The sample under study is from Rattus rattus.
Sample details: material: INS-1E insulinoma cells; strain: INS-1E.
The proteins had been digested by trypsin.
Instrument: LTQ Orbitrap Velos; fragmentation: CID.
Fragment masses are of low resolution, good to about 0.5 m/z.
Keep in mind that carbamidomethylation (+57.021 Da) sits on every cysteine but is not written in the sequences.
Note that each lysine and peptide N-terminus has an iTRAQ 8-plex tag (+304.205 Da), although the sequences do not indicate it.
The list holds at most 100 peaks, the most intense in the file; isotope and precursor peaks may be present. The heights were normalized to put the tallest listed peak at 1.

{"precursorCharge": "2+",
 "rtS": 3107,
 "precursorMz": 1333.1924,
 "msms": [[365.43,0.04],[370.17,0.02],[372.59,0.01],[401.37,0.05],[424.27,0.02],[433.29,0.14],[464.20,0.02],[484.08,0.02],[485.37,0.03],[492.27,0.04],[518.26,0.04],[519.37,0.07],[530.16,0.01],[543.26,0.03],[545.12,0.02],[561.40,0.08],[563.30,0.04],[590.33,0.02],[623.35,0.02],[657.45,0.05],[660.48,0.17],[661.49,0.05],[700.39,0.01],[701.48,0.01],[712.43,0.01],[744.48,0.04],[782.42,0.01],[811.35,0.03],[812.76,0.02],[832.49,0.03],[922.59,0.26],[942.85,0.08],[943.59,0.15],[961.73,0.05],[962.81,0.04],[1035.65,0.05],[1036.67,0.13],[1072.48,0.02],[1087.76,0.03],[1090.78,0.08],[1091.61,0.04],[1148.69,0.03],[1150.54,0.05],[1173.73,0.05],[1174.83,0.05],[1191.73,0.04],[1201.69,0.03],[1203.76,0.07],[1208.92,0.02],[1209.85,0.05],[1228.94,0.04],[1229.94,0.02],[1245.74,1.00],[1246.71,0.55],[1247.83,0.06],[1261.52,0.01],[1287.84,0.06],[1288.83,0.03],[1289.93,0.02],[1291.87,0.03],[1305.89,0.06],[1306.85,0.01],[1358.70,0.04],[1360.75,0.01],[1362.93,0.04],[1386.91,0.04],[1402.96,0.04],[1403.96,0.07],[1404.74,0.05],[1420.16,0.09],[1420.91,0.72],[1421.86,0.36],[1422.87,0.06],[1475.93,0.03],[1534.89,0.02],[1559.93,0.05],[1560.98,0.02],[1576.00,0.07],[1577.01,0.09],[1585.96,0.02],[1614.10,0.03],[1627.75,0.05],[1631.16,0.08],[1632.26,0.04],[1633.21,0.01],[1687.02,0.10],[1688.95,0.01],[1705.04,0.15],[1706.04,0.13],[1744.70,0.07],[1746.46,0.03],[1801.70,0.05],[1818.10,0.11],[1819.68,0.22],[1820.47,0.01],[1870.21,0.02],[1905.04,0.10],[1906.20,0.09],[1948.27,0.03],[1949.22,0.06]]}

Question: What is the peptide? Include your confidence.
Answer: QQVTSLETNDPILGFQATNER
Assignment confidence: very strong, 99%

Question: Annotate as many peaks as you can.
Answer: y3-NH3 = 401.37; b1 = 433.29; y4 = 519.37; b2 = 561.40; y5 = 590.33; b3 = 660.48; b3 13C = 661.49; b4-NH3 = 744.48; y8 = 922.59; b6-H2O = 943.59; b6 = 961.73; y9 = 1035.65; b7 = 1090.78; b7 13C = 1091.61; y10 = 1148.69; b8-H2O = 1173.73; b8-NH3 = 1174.83; b8 = 1191.73; y11 = 1245.74; y11 13C = 1246.71; b9-H2O = 1287.84; b9 = 1305.89; b9 13C = 1306.85; b10-H2O = 1402.96; b10-NH3 = 1403.96; b10 = 1420.91; b10 13C = 1421.86; y14 = 1576.00; b12-NH3 = 1614.10; b12 = 1631.16; b12 13C = 1632.26; y15-H2O = 1687.02; y15 = 1705.04; y15 13C = 1706.04; y16 = 1818.10; y17 = 1905.04; y17 13C = 1906.20; b15 = 1948.27